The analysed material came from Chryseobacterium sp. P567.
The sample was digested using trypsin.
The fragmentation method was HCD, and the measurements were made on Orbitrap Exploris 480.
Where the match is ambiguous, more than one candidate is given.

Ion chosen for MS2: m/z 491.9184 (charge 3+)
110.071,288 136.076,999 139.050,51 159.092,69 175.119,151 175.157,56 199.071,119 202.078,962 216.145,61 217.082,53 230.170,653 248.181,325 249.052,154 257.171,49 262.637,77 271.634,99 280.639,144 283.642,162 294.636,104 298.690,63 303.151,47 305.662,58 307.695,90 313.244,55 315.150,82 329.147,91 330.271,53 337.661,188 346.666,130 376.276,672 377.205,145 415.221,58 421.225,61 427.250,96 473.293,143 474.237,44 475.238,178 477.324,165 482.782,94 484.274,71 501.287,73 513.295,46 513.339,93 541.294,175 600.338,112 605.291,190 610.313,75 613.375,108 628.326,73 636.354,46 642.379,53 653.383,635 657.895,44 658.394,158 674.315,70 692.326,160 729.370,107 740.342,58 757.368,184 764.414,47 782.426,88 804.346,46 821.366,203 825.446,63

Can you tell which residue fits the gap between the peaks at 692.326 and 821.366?
The gap comes to 129.040. The residue that fits is glutamate (E), residue mass 129.043.

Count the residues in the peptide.
Length: 8 residues.

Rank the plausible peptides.
[TMT6plex]-M[Oxidation]NNSEYNK[TMT6plex]
Assignment confidence: secure

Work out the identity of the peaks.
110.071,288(?) 136.076,999(imm. Y) 139.050,51(?) 159.092,69(?) 175.119,151(?) 175.157,56(?) 199.071,119(?) 202.078,962(?) 216.145,61(?) 217.082,53(?) 230.170,653(tag ion) 248.181,325(?) 249.052,154(?) 257.171,49(?) 262.637,77(?) 271.634,99(?) 280.639,144(?) 283.642,162(?) 294.636,104(?) 298.690,63(?) 303.151,47(?) 305.662,58(?) 307.695,90(?) 313.244,55(?) 315.150,82(?) 329.147,91(?) 330.271,53(?) 337.661,188(?) 346.666,130(?) 376.276,672(y1) 377.205,145(b1) 415.221,58(?) 421.225,61(?) 427.250,96(b2-CH4SO) 473.293,143(y2-NH3) 474.237,44(?) 475.238,178(?) 477.324,165(?) 482.782,94(?) 484.274,71(?) 501.287,73(?) 513.295,46(?) 513.339,93(?) 541.294,175(b3-CH4SO) 600.338,112(?) 605.291,190(b3) 610.313,75(?) 613.375,108(?) 628.326,73(b4-CH4SO) 636.354,46(y3-NH3) 642.379,53(?) 653.383,635(y3) 657.895,44(?) 658.394,158(?) 674.315,70(b4-H2O) 692.326,160(b4) 729.370,107(?) 740.342,58(?) 757.368,184(b5-CH4SO) 764.414,47(y4-H2O) 782.426,88(y4) 804.346,46(b5-NH3) 821.366,203(b5) 825.446,63(?)